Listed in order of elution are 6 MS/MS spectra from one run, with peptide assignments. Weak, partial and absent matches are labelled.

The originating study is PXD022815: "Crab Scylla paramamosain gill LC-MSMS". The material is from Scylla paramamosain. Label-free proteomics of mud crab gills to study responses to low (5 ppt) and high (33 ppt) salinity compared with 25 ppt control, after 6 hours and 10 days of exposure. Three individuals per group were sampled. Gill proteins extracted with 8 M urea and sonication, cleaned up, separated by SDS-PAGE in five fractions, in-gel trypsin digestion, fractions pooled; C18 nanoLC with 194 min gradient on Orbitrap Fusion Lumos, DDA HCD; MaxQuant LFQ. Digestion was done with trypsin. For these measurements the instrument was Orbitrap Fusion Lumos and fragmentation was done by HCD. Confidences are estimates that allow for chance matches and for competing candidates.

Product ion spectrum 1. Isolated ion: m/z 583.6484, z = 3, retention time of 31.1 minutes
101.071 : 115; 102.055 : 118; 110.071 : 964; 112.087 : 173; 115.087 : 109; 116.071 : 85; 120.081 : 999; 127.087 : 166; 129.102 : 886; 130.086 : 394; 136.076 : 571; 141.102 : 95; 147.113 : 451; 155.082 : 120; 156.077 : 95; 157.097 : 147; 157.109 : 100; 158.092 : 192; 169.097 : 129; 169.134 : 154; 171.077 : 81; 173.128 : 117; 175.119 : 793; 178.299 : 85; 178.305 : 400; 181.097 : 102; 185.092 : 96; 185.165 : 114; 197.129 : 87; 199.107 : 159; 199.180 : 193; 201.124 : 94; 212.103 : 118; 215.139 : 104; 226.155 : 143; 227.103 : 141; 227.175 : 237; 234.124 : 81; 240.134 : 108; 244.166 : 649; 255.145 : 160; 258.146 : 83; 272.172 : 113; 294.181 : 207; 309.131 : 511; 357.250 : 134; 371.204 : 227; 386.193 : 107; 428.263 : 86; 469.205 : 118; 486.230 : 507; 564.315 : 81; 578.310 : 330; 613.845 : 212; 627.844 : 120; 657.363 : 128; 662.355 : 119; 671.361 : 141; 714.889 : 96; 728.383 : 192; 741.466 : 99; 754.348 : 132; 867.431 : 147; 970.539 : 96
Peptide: RVDDERIITGVSNFK [high, 99%]
Modifications: none
Elemental formula: C75H125N23O25
Backbone bonds with an ion: 8 of 14
Marked peaks:
* 147.113 = y1
* 294.181 = y2
* 371.204 = b3
* 486.230 = b4
* 386.193 = b6^2+
* 578.310 = b10^2+
* 627.844 = b11^2+
* 671.361 = b12^2+
* 728.383 = b13^2+
* 129.102 = y1-H2O
* 130.086 = y1-NH3
* 120.081 = b2-NH3^2+
* 469.205 = b4-NH3
* 754.348 = b6-NH3
* 867.431 = b7-NH3
* 662.355 = b12-H2O^2+
* 240.134 = int. TGV-H2O
* 258.146 = int. TGV
* 102.055 = imm E
* 112.087 = imm R-NH3

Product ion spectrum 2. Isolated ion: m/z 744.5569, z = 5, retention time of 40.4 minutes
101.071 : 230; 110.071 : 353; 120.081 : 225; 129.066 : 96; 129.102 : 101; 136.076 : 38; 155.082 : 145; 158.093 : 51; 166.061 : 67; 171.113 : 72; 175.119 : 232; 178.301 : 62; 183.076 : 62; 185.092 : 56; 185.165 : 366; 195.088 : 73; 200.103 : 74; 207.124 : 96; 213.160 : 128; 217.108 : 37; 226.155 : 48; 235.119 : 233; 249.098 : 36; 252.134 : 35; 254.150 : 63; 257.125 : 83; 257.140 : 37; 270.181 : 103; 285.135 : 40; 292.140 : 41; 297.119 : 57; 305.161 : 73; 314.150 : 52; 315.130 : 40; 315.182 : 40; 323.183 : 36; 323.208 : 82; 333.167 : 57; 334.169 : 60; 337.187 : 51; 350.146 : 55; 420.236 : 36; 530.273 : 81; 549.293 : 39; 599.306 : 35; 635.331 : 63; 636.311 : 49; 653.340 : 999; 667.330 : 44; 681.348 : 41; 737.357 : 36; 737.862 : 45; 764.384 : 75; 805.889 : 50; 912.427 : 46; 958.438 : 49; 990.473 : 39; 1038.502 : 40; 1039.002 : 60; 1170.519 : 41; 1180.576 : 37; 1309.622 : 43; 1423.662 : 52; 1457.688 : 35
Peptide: VLGAQADPHGKFNM(+15.99)PPGVM(+15.99)EHFETATRDPSFFR [fairly high, 90%]
Modifications: oxidation on M14 and oxidation on M19
Elemental formula: C165H244N46O49S2
Backbone bonds with an ion: 8 of 32
Marked peaks:
* 175.119 = y1
* 653.340 = y5
* 599.306 = y10^2+
* 737.357 = y12^2+
* 805.889 = y13^2+
* 213.160 = b2
* 270.181 = b3
* 990.473 = b19^2+
* 158.093 = y1-NH3
* 305.161 = y2-NH3
* 635.331 = y5-H2O
* 636.311 = y5-NH3
* 1180.576 = y10-NH3
* 1309.622 = y11-NH3
* 323.208 = b4-H2O
* 185.165 = a2
* 129.066 = int. GA
* 155.082 = int. PG
* 171.113 = int. LG
* 185.092 = int. PS
* 195.088 = int. HG
* 200.103 = int. AQ
* 207.124 = int. PH-CO
* 235.119 = int. PH
* 252.134 = int. PPG
* 254.150 = int. PGV
* 257.125 = int. GAQ
* 257.140 = int. HF-CO
* 285.135 = int. HF
* 292.140 = int. PHG
* 315.130 = int. QAD
* 323.183 = int. HGK
* 350.146 = int. DPH
* 420.236 = int. PHGK
* 681.348 = int. PHGKFN
* 101.071 = imm Q
* 110.071 = imm H
* 120.081 = imm F
* 737.862 = y12^2+ isotope

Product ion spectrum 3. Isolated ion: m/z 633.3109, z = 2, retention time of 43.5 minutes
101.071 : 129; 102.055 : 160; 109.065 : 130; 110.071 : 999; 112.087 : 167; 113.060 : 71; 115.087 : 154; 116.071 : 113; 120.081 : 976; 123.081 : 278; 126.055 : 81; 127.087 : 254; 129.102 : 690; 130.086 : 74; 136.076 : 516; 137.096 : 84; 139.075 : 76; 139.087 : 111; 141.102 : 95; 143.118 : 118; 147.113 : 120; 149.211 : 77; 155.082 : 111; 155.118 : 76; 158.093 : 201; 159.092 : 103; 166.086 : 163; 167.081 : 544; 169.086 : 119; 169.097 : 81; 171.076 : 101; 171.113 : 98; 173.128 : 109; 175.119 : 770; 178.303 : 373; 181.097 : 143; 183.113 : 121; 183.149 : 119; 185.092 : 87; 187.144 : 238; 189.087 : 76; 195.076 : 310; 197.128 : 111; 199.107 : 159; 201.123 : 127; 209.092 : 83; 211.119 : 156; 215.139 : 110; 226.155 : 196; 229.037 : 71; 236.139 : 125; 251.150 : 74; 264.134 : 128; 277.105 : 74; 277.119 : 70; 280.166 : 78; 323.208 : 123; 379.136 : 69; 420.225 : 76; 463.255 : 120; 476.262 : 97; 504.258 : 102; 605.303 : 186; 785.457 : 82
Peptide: unidentified

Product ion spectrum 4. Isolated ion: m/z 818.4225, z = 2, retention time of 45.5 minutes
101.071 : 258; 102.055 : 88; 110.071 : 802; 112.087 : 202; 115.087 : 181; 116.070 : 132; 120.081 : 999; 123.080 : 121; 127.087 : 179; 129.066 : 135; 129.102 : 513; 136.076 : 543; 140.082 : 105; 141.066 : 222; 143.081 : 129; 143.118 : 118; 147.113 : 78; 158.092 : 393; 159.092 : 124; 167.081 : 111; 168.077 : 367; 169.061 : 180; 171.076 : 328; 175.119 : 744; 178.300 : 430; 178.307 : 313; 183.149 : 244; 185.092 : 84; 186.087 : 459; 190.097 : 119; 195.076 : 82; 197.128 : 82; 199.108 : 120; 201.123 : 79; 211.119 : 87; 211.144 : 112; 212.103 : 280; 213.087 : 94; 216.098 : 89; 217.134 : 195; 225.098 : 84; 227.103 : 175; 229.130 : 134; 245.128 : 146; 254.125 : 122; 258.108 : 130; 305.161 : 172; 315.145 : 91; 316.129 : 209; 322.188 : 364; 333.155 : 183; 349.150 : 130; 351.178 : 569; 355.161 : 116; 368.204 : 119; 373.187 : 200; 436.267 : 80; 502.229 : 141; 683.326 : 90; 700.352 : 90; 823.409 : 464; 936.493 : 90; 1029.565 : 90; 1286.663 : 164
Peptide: QGFPNRIPFQEFR [high, 99%]
Modifications: none
Elemental formula: C76H110N22O19
Backbone bonds with an ion: 6 of 12
Marked peaks:
* 175.119 = y1
* 322.188 = y2
* 823.409 = y6
* 936.493 = y7
* 186.087 = b2
* 333.155 = b3
* 700.352 = b6
* 1286.663 = y10-NH3
* 168.077 = b2-H2O
* 169.061 = b2-NH3
* 315.145 = b3-H2O
* 316.129 = b3-NH3
* 683.326 = b6-NH3
* 101.071 = a1
* 158.092 = a2
* 305.161 = a3
* 368.204 = int. PNR
* 373.187 = int. PFQ
* 502.229 = int. PFQE
* 102.055 = imm E
* 112.087 = imm R-NH3
* 120.081 = imm F

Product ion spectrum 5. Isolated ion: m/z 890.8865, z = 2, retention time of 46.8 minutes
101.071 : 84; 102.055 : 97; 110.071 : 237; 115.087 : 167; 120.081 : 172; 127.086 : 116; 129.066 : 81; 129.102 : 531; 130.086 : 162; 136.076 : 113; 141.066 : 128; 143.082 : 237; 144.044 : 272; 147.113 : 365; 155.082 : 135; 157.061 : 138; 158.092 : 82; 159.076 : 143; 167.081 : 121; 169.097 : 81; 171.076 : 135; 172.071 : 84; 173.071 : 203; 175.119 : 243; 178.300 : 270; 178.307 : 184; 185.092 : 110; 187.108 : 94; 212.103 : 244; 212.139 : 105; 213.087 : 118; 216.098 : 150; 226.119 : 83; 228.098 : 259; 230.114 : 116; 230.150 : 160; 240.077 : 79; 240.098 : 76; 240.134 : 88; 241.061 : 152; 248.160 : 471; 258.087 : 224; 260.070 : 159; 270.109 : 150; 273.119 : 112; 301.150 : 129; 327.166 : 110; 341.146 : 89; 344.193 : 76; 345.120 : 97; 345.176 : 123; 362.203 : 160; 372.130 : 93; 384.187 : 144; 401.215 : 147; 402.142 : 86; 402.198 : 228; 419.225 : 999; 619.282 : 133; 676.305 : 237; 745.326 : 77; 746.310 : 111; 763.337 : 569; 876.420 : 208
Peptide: no peptide assigned

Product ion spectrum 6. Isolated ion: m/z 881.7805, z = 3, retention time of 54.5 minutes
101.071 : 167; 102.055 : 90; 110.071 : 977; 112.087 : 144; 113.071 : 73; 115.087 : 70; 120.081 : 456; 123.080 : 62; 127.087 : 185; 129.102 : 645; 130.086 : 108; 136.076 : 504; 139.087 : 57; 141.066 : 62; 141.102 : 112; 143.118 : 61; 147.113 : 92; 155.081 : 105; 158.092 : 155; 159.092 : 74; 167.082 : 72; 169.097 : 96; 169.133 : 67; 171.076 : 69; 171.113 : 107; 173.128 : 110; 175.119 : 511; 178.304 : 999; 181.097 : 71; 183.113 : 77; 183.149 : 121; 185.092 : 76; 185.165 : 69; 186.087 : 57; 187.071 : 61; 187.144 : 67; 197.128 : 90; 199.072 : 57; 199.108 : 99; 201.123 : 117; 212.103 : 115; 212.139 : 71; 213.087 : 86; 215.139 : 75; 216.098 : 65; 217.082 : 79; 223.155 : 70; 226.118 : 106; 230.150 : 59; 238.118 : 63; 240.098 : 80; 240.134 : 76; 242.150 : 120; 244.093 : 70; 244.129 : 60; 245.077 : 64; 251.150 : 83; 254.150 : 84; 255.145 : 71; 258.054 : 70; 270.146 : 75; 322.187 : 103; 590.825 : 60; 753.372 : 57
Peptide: unassigned